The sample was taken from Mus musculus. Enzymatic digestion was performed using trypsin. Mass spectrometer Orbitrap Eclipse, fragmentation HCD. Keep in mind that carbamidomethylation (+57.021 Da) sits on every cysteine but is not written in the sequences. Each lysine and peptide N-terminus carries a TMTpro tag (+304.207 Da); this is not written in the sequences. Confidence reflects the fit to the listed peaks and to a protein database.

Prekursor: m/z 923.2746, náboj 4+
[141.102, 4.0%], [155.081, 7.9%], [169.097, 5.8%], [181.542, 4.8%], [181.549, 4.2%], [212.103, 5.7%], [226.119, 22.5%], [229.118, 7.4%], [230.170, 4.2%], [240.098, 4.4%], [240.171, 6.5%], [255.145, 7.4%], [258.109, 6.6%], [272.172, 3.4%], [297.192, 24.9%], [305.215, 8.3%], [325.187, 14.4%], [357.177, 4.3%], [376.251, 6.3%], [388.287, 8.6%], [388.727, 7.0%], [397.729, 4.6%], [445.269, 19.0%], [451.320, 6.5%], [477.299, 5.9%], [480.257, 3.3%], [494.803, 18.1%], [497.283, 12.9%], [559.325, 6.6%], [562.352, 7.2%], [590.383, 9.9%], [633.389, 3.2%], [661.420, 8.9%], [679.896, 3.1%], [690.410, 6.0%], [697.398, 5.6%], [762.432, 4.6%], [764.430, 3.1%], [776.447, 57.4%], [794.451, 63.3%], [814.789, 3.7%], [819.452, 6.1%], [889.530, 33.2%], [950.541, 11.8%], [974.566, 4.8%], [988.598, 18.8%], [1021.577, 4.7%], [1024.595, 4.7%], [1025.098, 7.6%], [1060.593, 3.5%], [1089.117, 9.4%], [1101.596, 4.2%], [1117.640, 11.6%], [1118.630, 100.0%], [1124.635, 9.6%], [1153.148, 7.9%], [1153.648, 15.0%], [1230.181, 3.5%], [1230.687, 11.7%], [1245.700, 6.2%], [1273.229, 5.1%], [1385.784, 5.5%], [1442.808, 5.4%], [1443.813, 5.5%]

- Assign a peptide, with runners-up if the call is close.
  ATLADIVEQLQEKEAGPGIPAGVPSLPQPR (confidence 99%)

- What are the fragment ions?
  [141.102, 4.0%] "int. PA-CO", [155.081, 7.9%] "int. GP", [169.097, 5.8%] "int. PA", [181.542, 4.8%] "?", [181.549, 4.2%] "?", [212.103, 5.7%] "int. GPG", [226.119, 22.5%] "int. PQ", [229.118, 7.4%] "int. DI", [230.170, 4.2%] "?", [240.098, 4.4%] "int. EQ-H2O", [240.171, 6.5%] "?", [255.145, 7.4%] "y2-NH3", [258.109, 6.6%] "int. EQ", [272.172, 3.4%] "y2", [297.192, 24.9%] "?", [305.215, 8.3%] "intact tag", [325.187, 14.4%] "int. GPGI", [357.177, 4.3%] "int. VEQ", [376.251, 6.3%] "b1", [388.287, 8.6%] "?", [388.727, 7.0%] "y7-H2O 2+", [397.729, 4.6%] "y7 2+", [445.269, 19.0%] "?", [451.320, 6.5%] "?", [477.299, 5.9%] "b2", [480.257, 3.3%] "y4-NH3", [494.803, 18.1%] "?", [497.283, 12.9%] "y4", [559.325, 6.6%] "?", [562.352, 7.2%] "int. EK", [590.383, 9.9%] "b3", [633.389, 3.2%] "int. KEA", [661.420, 8.9%] "b4", [679.896, 3.1%] "?", [690.410, 6.0%] "int. QEK", [697.398, 5.6%] "y6", [762.432, 4.6%] "int. EKEA", [764.430, 3.1%] "?", [776.447, 57.4%] "b5", [794.451, 63.3%] "y7", [814.789, 3.7%] "?", [819.452, 6.1%] "int. QEKE", [889.530, 33.2%] "b6", [950.541, 11.8%] "y9", [974.566, 4.8%] "?", [988.598, 18.8%] "b7", [1021.577, 4.7%] "y10", [1024.595, 4.7%] "b13 2+", [1025.098, 7.6%] "b13 2+ M+1", [1060.593, 3.5%] "?", [1089.117, 9.4%] "b14 2+", [1101.596, 4.2%] "y11-NH3", [1117.640, 11.6%] "b8", [1118.630, 100.0%] "y11", [1124.635, 9.6%] "b15 2+", [1153.148, 7.9%] "b16 2+", [1153.648, 15.0%] "b16 2+ M+1", [1230.181, 3.5%] "b18 2+", [1230.687, 11.7%] "p 3+", [1245.700, 6.2%] "b9", [1273.229, 5.1%] "?", [1385.784, 5.5%] "y14", [1442.808, 5.4%] "y15", [1443.813, 5.5%] "y15 M+1"

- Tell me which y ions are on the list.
  y2, y4, y6, y7, y9, y10, y11, y14 and y15.